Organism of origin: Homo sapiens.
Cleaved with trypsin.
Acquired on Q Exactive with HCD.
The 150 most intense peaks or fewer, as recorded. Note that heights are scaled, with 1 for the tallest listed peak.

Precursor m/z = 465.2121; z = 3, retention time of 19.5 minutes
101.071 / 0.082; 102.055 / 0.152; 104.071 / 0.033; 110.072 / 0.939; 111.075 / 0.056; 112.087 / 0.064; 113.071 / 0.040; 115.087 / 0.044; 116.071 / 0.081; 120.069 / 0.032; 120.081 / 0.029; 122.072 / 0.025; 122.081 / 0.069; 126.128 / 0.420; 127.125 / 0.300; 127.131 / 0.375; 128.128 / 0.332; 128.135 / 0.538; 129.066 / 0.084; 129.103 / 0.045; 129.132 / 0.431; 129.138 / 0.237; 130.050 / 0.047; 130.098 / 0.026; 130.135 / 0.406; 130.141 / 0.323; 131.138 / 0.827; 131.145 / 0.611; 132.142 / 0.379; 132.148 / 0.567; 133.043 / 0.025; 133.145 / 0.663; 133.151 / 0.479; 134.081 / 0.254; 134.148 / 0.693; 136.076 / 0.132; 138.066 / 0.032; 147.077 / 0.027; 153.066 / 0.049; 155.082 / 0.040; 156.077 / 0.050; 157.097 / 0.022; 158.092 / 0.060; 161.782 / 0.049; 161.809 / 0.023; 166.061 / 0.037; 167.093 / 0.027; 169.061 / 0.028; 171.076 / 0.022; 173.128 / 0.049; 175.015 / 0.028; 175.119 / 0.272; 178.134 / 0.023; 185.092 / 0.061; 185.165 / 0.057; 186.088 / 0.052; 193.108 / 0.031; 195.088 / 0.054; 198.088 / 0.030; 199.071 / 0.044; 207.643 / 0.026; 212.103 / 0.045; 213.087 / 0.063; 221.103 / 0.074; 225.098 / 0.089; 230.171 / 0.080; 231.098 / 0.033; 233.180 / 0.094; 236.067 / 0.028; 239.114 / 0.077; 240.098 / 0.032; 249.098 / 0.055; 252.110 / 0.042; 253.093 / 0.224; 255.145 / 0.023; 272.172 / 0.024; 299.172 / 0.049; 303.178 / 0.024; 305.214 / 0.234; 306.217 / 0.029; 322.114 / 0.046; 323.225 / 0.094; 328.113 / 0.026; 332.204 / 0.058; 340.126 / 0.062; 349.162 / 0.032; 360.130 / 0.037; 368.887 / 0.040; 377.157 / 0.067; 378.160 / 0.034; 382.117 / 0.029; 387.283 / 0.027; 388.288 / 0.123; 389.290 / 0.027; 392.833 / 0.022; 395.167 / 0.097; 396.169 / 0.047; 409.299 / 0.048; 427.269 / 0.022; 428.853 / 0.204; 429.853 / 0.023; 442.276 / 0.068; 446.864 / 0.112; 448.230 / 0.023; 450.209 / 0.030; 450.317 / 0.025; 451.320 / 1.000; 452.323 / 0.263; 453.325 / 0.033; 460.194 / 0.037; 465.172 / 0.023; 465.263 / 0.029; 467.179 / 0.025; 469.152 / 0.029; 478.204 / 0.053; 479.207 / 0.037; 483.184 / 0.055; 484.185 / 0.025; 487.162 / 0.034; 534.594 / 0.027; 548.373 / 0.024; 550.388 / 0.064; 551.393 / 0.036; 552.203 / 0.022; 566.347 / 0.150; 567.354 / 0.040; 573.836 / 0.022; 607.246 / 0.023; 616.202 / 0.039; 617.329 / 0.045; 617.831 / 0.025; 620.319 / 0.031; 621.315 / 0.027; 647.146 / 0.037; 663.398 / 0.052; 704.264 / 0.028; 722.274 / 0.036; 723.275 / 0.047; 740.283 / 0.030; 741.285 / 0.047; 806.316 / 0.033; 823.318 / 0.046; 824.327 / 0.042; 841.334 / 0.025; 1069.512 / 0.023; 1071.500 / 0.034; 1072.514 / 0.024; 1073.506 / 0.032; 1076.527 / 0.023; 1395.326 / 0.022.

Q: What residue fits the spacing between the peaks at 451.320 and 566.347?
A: Gap: 115.027 | Match: aspartate (D) | Residue mass: 115.027

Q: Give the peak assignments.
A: 451.320 [y1]; 566.347 [y2]; 663.398 [y3]; 332.204 [y3^2+]; 253.093 [b2]; 340.126 [b3]; 487.162 [b4]; 616.202 [b5]; 322.114 [b3-18]; 469.152 [b4-18]; 552.203 [b5-64]; 225.098 [a2]; 328.113 [internal DPD]; 102.055 [immonium E]; 110.072 [immonium H]; 305.214 [cleaved tag]; 126.128 [tag reporter]; 127.125 [tag reporter]; 127.131 [tag reporter]; 128.128 [tag reporter]; 128.135 [tag reporter]; 129.132 [tag reporter]; 129.138 [tag reporter]; 130.135 [tag reporter]; 130.141 [tag reporter]; 131.138 [tag reporter]; 131.145 [tag reporter]; 132.142 [tag reporter]; 132.148 [tag reporter]; 133.145 [tag reporter]; 133.151 [tag reporter]; 134.148 [tag reporter]; 111.075 [immonium H isotope]; 306.217 [cleaved tag isotope]; 452.323 [y1 isotope]; 453.325 [y1 2nd isotope]; 567.354 [y2 isotope]

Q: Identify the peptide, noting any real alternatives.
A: DHSM(+15.99)EDPDK(+304.21)
Reliability: firm

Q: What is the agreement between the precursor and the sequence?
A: m/z calculated: 465.2123. Resulting error: -0.5 ppm.

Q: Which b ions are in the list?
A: b2, b3, b4 and b5.

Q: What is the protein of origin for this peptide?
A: (E3-independent) E2 ubiquitin-conjugating enzyme (UBE2O, Q9C0C9), residues 409 to 417.